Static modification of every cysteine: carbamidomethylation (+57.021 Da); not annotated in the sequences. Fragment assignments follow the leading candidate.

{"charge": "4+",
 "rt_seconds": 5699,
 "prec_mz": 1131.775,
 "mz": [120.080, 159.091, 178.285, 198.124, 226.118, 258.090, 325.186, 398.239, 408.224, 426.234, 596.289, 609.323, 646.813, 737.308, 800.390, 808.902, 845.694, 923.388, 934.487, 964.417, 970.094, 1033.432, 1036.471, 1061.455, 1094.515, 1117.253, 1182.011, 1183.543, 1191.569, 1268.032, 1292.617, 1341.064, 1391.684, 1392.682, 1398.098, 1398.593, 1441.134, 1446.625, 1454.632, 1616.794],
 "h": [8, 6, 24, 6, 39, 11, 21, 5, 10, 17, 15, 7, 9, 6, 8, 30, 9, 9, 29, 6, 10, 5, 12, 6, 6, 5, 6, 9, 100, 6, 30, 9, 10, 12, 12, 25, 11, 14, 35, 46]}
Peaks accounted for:
120.080 Imm-F
159.091 Imm-W
198.124 int. PQ-CO
226.118 int. PQ
258.090 int. PC
325.186 int. NIP
426.234 int. PQVT
596.289 y10++
609.323 y5+
646.813 y11++
737.308 b7+
800.390 y14-NH3++
808.902 y14++
923.388 b8+
934.487 y8+
970.094 b26+++
1036.471 b9+
1094.515 y9+
1182.011 b21++
1183.543 b10+
1191.569 y10+
1292.617 y11+
1341.064 b24++
1391.684 y12+
1392.682 y12+ iso1
1398.098 b25++
1398.593 b25++ iso1
1454.632 b26++
1616.794 y14+
Rank 1: YGKDDSAWLFFDSMADRDGGQNGFNIPQVTPCPEVGEYLK (confidence 90%)
Calculated monoisotopic mass: 4523.0475 Da
Share of listed intensity explained: 84%
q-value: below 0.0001
Protein: Ubiquitin carboxyl-terminal hydrolase CYLD (CYLD, Q9NQC7)
Position in protein: 878-917
Taxon: Homo sapiens
Observed mass: 4523.071 Da
Order taken from the database: Y1-A7, F11-Q21, N22-F24, P27-Q28, P33-V35, G36-K40

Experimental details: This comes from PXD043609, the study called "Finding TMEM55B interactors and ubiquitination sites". The material is from Homo sapiens. Conditions of this sample: strain: U2OS; material: cells; genotype: overexpression of TMEM55B-GFP; extract: GFP immunoprecipitation, gel bands. The protein sample was treated with trypsin for digestion. Setup: Orbitrap Fusion Lumos, HCD.